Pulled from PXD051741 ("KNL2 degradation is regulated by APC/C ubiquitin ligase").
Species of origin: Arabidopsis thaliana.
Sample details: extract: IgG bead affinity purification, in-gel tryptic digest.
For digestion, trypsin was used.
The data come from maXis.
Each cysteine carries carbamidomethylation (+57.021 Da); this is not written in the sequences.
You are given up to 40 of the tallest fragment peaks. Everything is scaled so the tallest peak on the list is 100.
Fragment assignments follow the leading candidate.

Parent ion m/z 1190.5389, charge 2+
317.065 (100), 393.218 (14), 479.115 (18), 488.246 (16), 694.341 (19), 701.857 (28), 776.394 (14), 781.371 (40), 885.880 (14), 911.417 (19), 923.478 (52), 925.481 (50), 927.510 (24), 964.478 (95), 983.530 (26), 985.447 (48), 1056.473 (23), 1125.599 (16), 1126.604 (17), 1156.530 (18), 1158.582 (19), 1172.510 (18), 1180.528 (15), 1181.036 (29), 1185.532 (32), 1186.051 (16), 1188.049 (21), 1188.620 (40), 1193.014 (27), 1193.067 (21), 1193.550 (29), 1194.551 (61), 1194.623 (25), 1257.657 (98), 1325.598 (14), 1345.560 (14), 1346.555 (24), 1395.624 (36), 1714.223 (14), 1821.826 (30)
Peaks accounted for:
  694.34 y6
  781.37 y7 +S
  1395.62 y13
  985.45 b9
  1056.47 b10 +A
  1185.53 b11 +E
Proposed peptides: {"VDIDQADEVAEADEVSSALM(ox)EK": "low, 60%"}
Measured neutral mass: 2379.063 Da